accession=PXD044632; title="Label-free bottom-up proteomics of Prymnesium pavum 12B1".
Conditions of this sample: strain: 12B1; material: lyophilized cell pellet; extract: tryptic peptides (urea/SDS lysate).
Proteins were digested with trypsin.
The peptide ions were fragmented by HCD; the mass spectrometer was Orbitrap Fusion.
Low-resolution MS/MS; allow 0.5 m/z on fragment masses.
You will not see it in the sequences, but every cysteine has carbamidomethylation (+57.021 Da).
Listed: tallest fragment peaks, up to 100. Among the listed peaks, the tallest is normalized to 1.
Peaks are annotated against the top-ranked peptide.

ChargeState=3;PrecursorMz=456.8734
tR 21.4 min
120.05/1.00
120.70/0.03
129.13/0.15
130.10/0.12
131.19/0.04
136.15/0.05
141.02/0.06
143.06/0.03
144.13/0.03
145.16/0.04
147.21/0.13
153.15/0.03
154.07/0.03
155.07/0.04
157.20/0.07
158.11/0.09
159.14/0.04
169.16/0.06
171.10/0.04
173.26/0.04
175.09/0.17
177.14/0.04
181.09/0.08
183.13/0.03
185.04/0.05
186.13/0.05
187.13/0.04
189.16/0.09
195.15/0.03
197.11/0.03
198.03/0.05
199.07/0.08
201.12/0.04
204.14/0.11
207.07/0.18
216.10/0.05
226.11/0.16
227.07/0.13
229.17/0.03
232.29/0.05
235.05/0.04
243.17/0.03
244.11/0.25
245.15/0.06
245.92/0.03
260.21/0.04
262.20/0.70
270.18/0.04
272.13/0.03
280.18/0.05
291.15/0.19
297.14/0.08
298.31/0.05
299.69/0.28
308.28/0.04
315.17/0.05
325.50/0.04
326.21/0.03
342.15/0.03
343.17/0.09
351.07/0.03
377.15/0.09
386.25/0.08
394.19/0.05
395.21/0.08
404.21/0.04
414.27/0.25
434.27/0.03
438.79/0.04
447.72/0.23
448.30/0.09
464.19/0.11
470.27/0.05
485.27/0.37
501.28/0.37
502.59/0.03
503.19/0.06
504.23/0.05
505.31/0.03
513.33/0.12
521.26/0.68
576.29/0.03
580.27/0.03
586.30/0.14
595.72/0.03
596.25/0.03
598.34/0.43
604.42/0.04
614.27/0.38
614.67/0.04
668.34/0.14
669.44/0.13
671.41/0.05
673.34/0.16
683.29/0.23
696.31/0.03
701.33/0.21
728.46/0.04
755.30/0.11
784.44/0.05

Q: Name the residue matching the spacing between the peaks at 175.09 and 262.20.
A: Spacing 87.11 -> serine (S), residue mass 87.03.

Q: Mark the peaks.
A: y1 +R = 175.09, y2 +S = 262.20, y3 +D = 377.15, y3(2+) = 189.16, y4 +S = 464.19, y5 +G = 521.26, y6 +F = 668.34, y7 +S = 755.30, b3 +RGE = 343.17, b4 +A = 414.27, b5 +A = 485.27, b6 +E = 614.27, b7 +S = 701.33, y1-NH3 = 158.11, y2-H2O = 244.11, b7-H2O = 683.29, a1 = 129.13, a2 = 186.13, a3 = 315.17, immonium F = 120.05

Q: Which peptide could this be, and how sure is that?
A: RGEAAESFGSDSR [99%]

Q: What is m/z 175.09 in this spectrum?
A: m/z 175.09 is assigned as y1, that is, the last residue (R), charge 1+.

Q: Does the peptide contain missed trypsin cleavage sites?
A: 1, C-terminal to R1.